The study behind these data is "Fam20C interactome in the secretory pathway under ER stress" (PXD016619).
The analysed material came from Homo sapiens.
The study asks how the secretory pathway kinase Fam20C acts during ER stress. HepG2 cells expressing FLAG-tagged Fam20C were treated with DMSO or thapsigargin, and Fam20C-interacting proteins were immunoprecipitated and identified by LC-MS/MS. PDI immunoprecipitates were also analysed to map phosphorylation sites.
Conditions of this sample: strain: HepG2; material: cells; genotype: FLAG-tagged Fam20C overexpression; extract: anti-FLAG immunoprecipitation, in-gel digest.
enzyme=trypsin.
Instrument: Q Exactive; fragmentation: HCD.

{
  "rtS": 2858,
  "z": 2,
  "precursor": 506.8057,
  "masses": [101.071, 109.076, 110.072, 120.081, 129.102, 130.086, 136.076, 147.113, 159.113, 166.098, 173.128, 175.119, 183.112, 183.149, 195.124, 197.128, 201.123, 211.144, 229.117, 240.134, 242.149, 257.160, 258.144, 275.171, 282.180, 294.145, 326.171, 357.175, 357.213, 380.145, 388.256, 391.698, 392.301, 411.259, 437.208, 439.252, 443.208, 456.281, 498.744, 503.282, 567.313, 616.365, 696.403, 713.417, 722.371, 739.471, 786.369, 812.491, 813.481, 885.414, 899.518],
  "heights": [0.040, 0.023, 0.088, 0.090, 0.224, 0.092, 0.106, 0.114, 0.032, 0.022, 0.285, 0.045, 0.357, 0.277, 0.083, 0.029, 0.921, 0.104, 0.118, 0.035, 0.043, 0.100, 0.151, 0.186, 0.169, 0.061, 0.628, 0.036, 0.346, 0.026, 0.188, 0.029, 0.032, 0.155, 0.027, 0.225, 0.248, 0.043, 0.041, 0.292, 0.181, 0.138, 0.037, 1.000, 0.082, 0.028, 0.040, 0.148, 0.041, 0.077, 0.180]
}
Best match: ISVPIDLQK (confidence 99%)
PTMs: none | Elemental formula: C46H81N11O14 | Mass error: +0.4 ppm | Intensity explained: 82% | Cleavages seen: 8 of 8 | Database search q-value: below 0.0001 | Protein match: DNA primase small subunit (PRIM1, P49642) | Neutral mass: 1011.597 Da
Peak annotations: 101.071 is imm. Q | 129.102 is y1-H2O | 130.086 is y1-NH3 | 147.113 is y1 | 173.128 is a2 | 183.112 is b2-H2O | 183.149 is internal-PI-CO | 197.128 is internal-VP | 201.123 is b2 | 211.144 is internal-PI | 229.117 is internal-ID | 242.149 is internal-LQ | 257.160 is y2-H2O | 258.144 is y2-NH3 | 275.171 is y2 | 282.180 is b3-H2O | 326.171 is internal-PID | 357.175 is internal-DLQ | 357.213 is y6(2+) | 388.256 is y3 | 439.252 is internal-PIDL | 503.282 is y4 | 567.313 is internal-PIDLQ | 616.365 is y5 | 713.417 is y6 | 812.491 is y7 | 899.518 is y8